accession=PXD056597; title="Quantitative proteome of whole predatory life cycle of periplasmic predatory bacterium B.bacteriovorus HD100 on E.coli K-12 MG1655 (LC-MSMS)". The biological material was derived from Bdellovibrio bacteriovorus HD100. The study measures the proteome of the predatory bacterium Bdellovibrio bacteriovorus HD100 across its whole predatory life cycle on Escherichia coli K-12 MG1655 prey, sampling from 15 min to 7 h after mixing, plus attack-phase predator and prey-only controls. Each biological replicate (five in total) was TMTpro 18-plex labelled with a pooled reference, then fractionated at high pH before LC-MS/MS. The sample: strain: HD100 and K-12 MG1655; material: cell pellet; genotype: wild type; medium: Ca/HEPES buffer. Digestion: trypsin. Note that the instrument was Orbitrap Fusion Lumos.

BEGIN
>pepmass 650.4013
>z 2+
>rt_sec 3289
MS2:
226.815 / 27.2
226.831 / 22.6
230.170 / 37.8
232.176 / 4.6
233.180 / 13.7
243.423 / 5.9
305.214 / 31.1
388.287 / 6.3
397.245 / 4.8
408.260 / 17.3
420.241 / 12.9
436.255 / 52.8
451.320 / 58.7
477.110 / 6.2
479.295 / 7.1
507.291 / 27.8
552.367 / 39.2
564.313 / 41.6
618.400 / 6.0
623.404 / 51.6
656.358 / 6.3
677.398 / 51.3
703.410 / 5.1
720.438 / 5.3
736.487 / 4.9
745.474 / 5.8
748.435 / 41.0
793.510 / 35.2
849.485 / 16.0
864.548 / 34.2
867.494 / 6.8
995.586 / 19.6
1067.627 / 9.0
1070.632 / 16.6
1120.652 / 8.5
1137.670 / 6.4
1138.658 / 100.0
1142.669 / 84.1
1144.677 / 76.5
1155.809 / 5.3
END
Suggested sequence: [+304.2071]-MAGIATK[+304.2071]
Reliability: confident
Also possible: none close
Modified residues: a TMTpro tag on the N-terminus and a TMTpro tag on K7
Theoretical neutral mass: 1298.7877 Da
Matched intensity: 51%
From protein: Uncharacterized protein (Bd0221, Q6MR77)
Position in protein: 320-326
Precursor neutral mass: 1298.788 Da
Identified fragments:
- y1, 451.320
- y2, 552.367
- y3, 623.404
- y4, 736.487
- y5, 793.510
- y6, 864.548
- b1, 436.255
- b2, 507.291
- b3, 564.313
- b4, 677.398
- b5, 748.435
- b6, 849.485
- a1, 408.260
- a2, 479.295
- a5, 720.438
- tag ion, 305.214